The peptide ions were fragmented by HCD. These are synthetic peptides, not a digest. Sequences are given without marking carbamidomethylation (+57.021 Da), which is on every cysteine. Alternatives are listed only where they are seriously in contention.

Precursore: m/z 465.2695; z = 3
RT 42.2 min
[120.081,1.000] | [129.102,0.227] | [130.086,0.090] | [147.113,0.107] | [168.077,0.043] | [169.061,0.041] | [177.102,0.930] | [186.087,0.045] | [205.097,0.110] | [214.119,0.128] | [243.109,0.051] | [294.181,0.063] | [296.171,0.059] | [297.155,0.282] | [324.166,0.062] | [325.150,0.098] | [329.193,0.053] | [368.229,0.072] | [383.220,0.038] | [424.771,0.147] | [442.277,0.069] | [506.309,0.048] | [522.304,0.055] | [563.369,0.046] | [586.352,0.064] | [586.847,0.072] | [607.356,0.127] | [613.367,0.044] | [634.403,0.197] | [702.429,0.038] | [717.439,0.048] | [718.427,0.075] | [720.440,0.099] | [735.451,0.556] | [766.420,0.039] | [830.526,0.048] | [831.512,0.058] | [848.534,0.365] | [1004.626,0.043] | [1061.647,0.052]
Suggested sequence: GFQGGVLTARLFK (0.99)
Theoretical neutral mass: 1392.7878 Da | Explained intensity: 81% | Bond coverage: 9 of 12
Assignments: imm(F) at 120.081, y1-H2O at 129.102, y1-NH3 at 130.086, y1 at 147.113, a2 at 177.102, int(QG) at 186.087, b2 at 205.097, int(GGV) at 214.119, int(QGG) at 243.109, y2 at 294.181, int(TAR) at 329.193, y6^2 at 368.229, y7^2 at 424.771, int(LTAR) at 442.277, y4 at 563.369, y11-H2O^2 at 586.352, y11-NH3^2 at 586.847, y5 at 634.403, y6-H2O at 717.439, y6-NH3 at 718.427, y6 at 735.451, y7-H2O at 830.526, y7-NH3 at 831.512, y7 at 848.534, y9 at 1004.626, y10 at 1061.647